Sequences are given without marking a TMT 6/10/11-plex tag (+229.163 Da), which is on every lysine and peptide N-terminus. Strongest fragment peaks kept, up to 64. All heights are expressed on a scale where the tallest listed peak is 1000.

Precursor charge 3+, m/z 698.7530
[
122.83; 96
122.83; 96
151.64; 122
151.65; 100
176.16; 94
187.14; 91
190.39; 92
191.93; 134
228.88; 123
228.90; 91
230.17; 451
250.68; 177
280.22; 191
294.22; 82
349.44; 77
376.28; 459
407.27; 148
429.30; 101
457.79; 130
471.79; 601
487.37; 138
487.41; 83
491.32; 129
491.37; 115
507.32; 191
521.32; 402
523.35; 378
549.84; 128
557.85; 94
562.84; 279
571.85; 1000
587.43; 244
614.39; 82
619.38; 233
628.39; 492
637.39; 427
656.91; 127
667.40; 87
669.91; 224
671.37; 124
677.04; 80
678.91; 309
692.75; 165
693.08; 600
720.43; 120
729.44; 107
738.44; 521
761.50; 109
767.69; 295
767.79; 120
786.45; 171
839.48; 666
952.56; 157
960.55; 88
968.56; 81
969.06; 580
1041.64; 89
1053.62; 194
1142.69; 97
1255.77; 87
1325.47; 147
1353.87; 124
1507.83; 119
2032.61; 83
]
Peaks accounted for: 376.28 y1, 523.35 y2, 637.39 y3, 738.44 y4, 839.48 y5, 952.56 y6, 1053.62 y7, 1507.83 y11, 587.43 b1, 294.22 b1++, 407.27 b3++, 471.79 b4++, 1041.64 b5, 521.32 b5++, 1142.69 b6, 571.85 b6++, 1255.77 b7, 628.39 b7++, 678.91 b8++, 729.44 b9++, 786.45 b10++, 720.43 y4-H2O, 562.84 b6-H2O++, 619.38 b7-H2O++, 669.91 b8-H2O++, 692.75 parent-H2O+++, 693.08 parent-NH3+++, 230.17 tag ion
Match: KPEEVTLTTNFK
ID confidence: firm, 99%
Not ruled out: nothing close
Modifications: only the fixed ones; Molecular formula: C87[13C]12H163N18[15N]3O27; Monoisotopic mass: 2093.2341 Da; Precursor mass error: +1.5 ppm; Intensity explained: 65%; Bonds covered: 10 of 11; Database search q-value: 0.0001; Measured neutral mass: 2093.237 Da; Order not fixed by the main ion series: P2-E3

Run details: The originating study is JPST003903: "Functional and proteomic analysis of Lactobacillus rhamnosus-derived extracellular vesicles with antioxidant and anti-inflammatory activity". The material is from Lacticaseibacillus rhamnosus. Sample conditions: strain: BS-Pro-8 (KCTC 15876BP); material: bacterial vesicles (extracellular vesicles and cell-derived vesicles, pooled); method: TMT 6-plex, nano-LC C18, Orbitrap Exploris 480; tmt channels: extracellular vesicles and cell-derived vesicles. Peptides were produced with trypsin as the protease. Precursor fragmentation: HCD.